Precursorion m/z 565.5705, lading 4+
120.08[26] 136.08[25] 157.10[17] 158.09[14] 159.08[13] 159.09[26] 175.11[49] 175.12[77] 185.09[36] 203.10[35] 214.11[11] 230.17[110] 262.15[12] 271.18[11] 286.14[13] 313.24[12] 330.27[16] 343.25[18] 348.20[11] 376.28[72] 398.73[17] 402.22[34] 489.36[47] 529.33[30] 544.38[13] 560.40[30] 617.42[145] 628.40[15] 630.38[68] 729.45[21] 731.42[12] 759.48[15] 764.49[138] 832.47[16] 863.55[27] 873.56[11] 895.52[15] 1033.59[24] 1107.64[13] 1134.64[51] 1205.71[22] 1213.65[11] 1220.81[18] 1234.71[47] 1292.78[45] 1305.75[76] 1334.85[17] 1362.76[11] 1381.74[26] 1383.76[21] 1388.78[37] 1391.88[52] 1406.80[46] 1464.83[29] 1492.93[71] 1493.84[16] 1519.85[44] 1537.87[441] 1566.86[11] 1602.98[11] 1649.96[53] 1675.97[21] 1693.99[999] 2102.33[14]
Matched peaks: y1-NH3 at 158.09, y1 at 175.12, intact tag at 230.17, y2 at 262.15, b1 at 343.25, b5 at 764.49, y10 at 1213.65
Possible sequences: {"[TMT6plex]-IPPLNPGQGPGPNK[TMT6plex]GDSR": "high, 90%"}
Molecular formula: C93[13C]8H165N27[15N]2O29 | Theoretical neutral mass: 2258.2537 Da | Precursor mass error: -0.4 ppm | Backbone bonds with an ion: 5 of 17 | Protein: pre-mRNA 3' end processing protein WDR33 (WDR33, Q9C0J8) | Location: 943-960 | Measured neutral mass: 2258.253 Da

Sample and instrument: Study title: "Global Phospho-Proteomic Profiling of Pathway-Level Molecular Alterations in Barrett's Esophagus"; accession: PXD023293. The sample is from Homo sapiens. Digestion of the proteins employed trypsin. Spectra from Q Exactive HF-X. These are deconvoluted peaks, so an ion of higher charge, the precursor included, can appear at its 1+ m/z.